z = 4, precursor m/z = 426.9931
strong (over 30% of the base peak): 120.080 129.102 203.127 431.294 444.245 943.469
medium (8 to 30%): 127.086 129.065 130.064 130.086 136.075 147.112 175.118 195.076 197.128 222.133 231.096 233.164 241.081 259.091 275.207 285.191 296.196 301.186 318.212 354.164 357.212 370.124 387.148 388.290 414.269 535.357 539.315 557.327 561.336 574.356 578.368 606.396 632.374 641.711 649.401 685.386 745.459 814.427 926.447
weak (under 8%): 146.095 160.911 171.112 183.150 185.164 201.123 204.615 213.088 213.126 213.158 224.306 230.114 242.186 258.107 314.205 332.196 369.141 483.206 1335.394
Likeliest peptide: KVESLQEEIAFLK[Carbamyl]K
Match confidence: good, 90%
Calculated monoisotopic mass: 1703.9458 Da
Intensity explained: 63%
Bonds covered: 11 of 13
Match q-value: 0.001
Order not shown by the fragments: K1-E3
Fragment matches: 120.080 (F immonium), 129.102 (y1-H2O+), 444.245 (b4+), 431.294 (y3+), 943.469 (b8+), 301.186 (y2-NH3+), 578.368 (y4+), 557.327 (b5+), 318.212 (y2+), 241.081 (int EE-H2O), 561.336 (y4-NH3+), 147.112 (y1+), 814.427 (b7+), 632.374 (y5-NH3+), 649.401 (y5+), 231.096 (int EE-CO), 414.269 (y3-NH3+), 685.386 (b6+), 130.086 (y1-NH3+), 259.091 (int EE), 285.191 (int LK[Carbamyl]), 387.148 (int QEE), 926.447 (b8-NH3+), 539.315 (b5-H2O+), 745.459 (y6-NH3+), 357.212 (b3+), 369.141 (int QEE-H2O), 201.123 (int SL), 230.114 (int QE-CO), 332.196 (int IAF), 258.107 (int QE)

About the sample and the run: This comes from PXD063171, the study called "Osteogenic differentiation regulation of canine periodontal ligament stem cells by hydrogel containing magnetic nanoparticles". The sample material stems from Canis lupus lupus. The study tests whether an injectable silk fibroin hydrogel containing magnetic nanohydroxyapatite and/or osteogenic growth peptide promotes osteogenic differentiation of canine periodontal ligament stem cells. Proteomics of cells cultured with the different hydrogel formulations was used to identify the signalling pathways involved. Digested with trypsin. Instrument: Q Exactive.